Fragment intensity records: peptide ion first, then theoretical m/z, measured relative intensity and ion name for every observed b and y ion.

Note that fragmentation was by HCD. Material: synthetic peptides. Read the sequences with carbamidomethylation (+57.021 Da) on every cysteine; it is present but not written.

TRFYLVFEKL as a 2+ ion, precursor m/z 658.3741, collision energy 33
(132.1019,40) y1
(260.1969,420) y2
(389.2395,60) y3
(405.2245,40) b3
(536.3079,70) y4
(568.2878,90) b4
(592.8268,30) b9^2
(635.3763,40) y5
(681.3719,340) b5
(780.4403,809) b6
(911.5237,30) y7
(927.5087,549) b7
(1056.5513,999) b8
(1184.6462,50) b9

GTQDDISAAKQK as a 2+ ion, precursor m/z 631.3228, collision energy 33
(147.1128,150) y1
(159.0764,280) b2
(275.1714,220) y2
(403.2664,340) y3
(474.3035,230) y4
(517.1889,100) b5
(545.3406,300) y5
(552.2882,140) y10^2
(632.3726,999) y6
(745.4567,450) y7
(860.4836,480) y8
(975.5106,979) y9
(1103.5691,220) y10

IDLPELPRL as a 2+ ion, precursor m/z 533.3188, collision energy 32
(229.1183,290) b2
(342.2024,30) b3
(362.7213,509) y6^2
(385.2558,110) y3
(419.2633,50) y7^2
(498.3398,150) y4
(627.3824,190) y5
(724.4352,999) y6
(837.5193,140) y7
(934.5356,10) b8
(952.5462,140) y8

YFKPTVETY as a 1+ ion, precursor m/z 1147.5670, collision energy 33
(182.0812,70) y1
(311.1390,110) b2
(412.1714,90) y3
(439.2340,60) b3
(536.2867,110) b4
(612.2875,40) y5
(637.3344,110) b5
(709.3403,999) y6
(736.4028,270) b6
(837.4352,390) y7
(865.4454,170) b7
(966.4931,150) b8
(984.5037,80) y8

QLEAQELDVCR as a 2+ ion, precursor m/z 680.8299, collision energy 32
(175.1190,230) y1
(242.1499,340) b2
(335.1496,300) y2
(371.1925,280) b3
(434.2180,819) y3
(442.2296,100) b4
(460.2187,20) y7^2
(495.7373,10) y8^2
(549.2449,649) y4
(570.2882,20) b5
(662.3290,799) y5
(699.3308,10) b6
(791.3716,999) y6
(919.4302,569) y7
(990.4673,839) y8
(1119.5099,989) y9
(1232.5940,90) y10

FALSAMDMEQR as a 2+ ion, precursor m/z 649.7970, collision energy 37
(175.1190,390) y1
(219.1128,739) b2
(303.1775,340) y2
(332.1969,50) b3
(419.2289,30) b4
(432.2201,80) y3
(563.2606,480) y4
(678.2875,310) y5
(809.3281,420) y6
(880.3652,470) y7
(967.3972,999) y8
(1080.4812,340) y9
(1151.5183,120) y10

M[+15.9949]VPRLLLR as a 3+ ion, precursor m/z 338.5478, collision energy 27
(175.1190,70) y1
(288.2030,50) y2
(335.7398,20) y5^2
(384.2661,999) y6^2
(401.2871,30) y3
(433.8004,100) y7^2
(514.3712,40) y4

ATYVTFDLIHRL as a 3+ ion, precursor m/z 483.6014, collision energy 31
(132.1019,270) y1
(173.0921,500) b2
(269.6766,70) y4^2
(288.2030,270) y2
(326.2187,100) y5^2
(383.7321,180) y6^2
(425.2619,769) y3
(457.2664,380) y7^2
(507.7902,999) y8^2
(538.3460,649) y4
(557.3244,659) y9^2
(638.8561,230) y10^2
(651.4301,460) y5
(689.3799,90) y11^2
(766.4570,709) y6
(913.5254,500) y7
(1014.5731,809) y8
(1113.6415,90) y9

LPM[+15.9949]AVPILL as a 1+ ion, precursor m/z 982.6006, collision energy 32
(211.1441,320) b2
(245.1860,100) y2
(358.1795,140) b3
(429.2166,999) b4
(455.3228,270) y4
(528.2850,619) b5
(554.3912,30) y5
(625.3378,50) b6
(738.4219,50) b7
(851.5059,20) b8

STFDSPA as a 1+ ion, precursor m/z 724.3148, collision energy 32
(187.1077,999) y2
(189.0870,150) b2
(274.1397,250) y3
(451.1823,100) b4
(538.2144,110) b5

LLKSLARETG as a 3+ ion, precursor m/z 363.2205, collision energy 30
(177.0870,40) y2
(227.1754,30) b2
(391.7660,10) b7^2
(431.2431,220) y8^2
(442.3024,50) b4
(462.2307,130) y4
(487.7851,80) y9^2
(533.2678,340) y5
(646.3519,150) y6
(733.3839,999) y7
(861.4789,50) y8